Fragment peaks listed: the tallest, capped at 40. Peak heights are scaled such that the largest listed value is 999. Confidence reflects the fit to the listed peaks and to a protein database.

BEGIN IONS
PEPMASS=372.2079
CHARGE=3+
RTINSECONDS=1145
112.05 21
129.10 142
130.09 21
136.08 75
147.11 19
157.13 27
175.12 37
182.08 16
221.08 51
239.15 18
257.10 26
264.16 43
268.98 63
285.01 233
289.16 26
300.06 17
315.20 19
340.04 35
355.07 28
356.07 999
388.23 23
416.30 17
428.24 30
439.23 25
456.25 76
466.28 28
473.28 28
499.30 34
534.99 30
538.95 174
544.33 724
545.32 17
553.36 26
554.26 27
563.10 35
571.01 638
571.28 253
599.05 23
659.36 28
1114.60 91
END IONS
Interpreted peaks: 175.12: y1, 264.16: y4-NH3 2+, 289.16: y2, 428.24: y3-NH3, 439.23: b4-NH3, 456.25: b4, 544.33: y4, 554.26: b5-NH3, 571.28: b5, 659.36: y5, 1114.60: precursor
Call: RALDDVRNR (very strong, 99%)
PTMs: none; Elemental formula: C44H79N19O15; Share of listed intensity explained: 32%; Bond coverage: 4 of 8; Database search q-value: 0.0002; Species: Homo sapiens; Observed mass: 1113.602 Da; Order taken from the database: R1-D4, V6-R7

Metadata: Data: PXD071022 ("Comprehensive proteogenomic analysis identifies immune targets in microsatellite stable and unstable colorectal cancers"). The analysed material came from Homo sapiens. The sample: material: primary tumor tissue (colon); clinical group: colorectal adenocarcinoma; extract: HLA class I peptides (W6/32 immunoprecipitation). These are peptides measured without any protease digest. Acquisition instrument: Orbitrap Ascend.